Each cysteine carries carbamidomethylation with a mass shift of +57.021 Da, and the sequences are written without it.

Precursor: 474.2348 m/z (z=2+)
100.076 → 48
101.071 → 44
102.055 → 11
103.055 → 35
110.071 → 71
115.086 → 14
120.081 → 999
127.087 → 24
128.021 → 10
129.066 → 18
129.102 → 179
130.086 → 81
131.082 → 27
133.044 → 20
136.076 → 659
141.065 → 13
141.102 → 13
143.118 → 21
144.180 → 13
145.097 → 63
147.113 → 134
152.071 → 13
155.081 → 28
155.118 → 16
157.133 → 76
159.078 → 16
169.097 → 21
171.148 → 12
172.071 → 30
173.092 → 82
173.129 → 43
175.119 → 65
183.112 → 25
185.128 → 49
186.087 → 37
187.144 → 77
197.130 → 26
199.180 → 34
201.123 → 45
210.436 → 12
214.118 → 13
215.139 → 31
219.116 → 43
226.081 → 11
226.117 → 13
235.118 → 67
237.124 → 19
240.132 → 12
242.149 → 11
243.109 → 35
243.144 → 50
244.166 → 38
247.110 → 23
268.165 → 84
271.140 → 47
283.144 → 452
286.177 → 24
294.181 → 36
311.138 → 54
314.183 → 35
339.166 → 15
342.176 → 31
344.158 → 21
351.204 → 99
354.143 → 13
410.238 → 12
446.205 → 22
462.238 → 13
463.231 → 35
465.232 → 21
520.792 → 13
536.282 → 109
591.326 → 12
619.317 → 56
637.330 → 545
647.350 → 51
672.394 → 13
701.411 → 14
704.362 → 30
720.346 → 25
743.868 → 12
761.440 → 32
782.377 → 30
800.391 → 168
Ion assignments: imm. Q (101.07), imm. F (120.08), y1-H2O (129.10), y1-NH3 (130.09), internal-TG-CO (131.08), imm. Y (136.08), internal-TG-H2O (141.07), y1 (147.11), internal-TG (159.08), internal-GQ (186.09), y4^2 (240.13), internal-GQG (243.11), a2 (283.14), y2 (294.18), b2 (311.14), internal-TGQG (344.16), y3 (351.20), y4-NH3 (462.24), p-H2O^2 (465.23), y5 (536.28), y6-H2O (619.32), y6 (637.33), y7-H2O (782.38), y7 (800.39)
Candidate: FYTGQGFK (99%)
Mass error: +0.2 ppm
Intensity explained: 67%
Bonds covered: 7 of 7
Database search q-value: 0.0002
Precursor neutral mass: 946.455 Da
Residues the ladder does not order: none

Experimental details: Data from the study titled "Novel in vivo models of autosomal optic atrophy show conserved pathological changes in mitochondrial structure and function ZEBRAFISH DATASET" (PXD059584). Sample: Danio rerio. Recorded for this sample: material: larval heads. The protease used was trypsin. Instrument: Q Exactive. Peaks come from MaxQuant's processed lists, in which most multiply charged fragments are given as 1+.